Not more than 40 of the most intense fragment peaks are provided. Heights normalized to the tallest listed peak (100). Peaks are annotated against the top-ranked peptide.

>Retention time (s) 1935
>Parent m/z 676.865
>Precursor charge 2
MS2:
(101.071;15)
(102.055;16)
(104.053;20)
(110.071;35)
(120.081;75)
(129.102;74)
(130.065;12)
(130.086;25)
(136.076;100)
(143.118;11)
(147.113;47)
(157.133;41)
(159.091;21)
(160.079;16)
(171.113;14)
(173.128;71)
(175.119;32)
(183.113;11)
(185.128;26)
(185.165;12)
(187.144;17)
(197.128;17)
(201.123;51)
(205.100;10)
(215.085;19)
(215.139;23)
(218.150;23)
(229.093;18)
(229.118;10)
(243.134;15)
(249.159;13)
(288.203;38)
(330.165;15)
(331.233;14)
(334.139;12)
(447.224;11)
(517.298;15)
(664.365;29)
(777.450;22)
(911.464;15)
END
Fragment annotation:
147.11  y1 +K
218.15  y2 +A
331.23  y3 +I
517.30  y5 +AD
664.37  y6 +F
777.45  y7 +L
185.13  b2 +LA
129.10  y1-18
130.09  y1-17
201.12  y2-17
157.13  a2
229.09  int(NN)
229.12  int(DI)
334.14  int(FAD)
447.22  int(LFAD)
120.08  immonium F
136.08  immonium Y
Candidates, best first:
#1 LANNYLFADIAK (99%)
Monoisotopic mass: 1351.7136 Da; Share of listed intensity explained: 56%; Backbone bonds with an ion: 7 of 11; Observed mass: 1351.715 Da

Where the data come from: Digestion enzyme: trypsin. The spectra come from Q Exactive, and fragmentation was by HCD.